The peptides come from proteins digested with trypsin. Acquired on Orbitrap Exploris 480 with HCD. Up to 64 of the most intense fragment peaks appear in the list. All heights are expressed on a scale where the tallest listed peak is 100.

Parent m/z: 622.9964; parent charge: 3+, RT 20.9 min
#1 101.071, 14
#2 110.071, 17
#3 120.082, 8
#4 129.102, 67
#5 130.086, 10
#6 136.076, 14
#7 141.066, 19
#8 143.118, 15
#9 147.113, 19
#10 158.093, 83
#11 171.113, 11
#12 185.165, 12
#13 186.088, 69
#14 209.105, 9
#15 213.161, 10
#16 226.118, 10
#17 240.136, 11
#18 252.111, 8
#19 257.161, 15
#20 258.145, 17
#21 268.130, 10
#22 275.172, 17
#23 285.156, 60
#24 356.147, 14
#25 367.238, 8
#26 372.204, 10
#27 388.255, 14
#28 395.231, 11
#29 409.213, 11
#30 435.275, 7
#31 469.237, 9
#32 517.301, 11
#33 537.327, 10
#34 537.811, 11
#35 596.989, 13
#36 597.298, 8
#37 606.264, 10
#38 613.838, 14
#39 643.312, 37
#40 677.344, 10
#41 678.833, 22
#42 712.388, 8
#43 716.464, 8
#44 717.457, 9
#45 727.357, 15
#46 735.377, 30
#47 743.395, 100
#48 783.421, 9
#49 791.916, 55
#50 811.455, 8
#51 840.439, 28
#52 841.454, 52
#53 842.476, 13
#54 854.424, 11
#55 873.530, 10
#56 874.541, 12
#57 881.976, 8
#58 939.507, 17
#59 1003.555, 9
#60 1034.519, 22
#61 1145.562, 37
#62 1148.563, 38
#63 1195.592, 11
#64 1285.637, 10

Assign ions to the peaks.
743.395  y6
158.093  a2
186.088  b2
129.102  y1-H2O
285.156  b3
791.916  y13²⁺
841.454  y14²⁺
1148.563  y9
643.312  y10²⁺
735.377  y12²⁺
678.833  y11²⁺
1034.519  y8
147.113  y1
275.172  y2
110.071  immonium H
258.145  y2-NH3
143.118  internal-AV-CO
257.161  a3
356.147  internal-PEE
136.076  immonium Y
101.071  immonium Q
388.255  y3
185.165  internal-VI-CO
517.301  y4
854.424  y7-NH3
171.113  internal-AV
213.161  internal-VI
130.086  y1-NH3
1285.637  y10
226.118  internal-QP
268.130  b3-NH3
372.204  y6²⁺
209.105  internal-AH
252.111  internal-HN
435.275  internal-ILAH

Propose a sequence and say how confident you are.
NAVILAHNYQPEEIQK
ID confidence: secure, 99%
Alternatives: -

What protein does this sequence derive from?
Quinolinate synthase (nadA, Q6LXV4, Methanococcus maripaludis), residues 15 to 30.

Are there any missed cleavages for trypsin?
No.

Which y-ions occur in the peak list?
y1, y2, y3, y4, y6, y8, y9, y10, y11, y12, y13 and y14.

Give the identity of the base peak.
What appears at m/z 743.395 is y6, namely the last 6 residues (PEEIQK), charge 1+.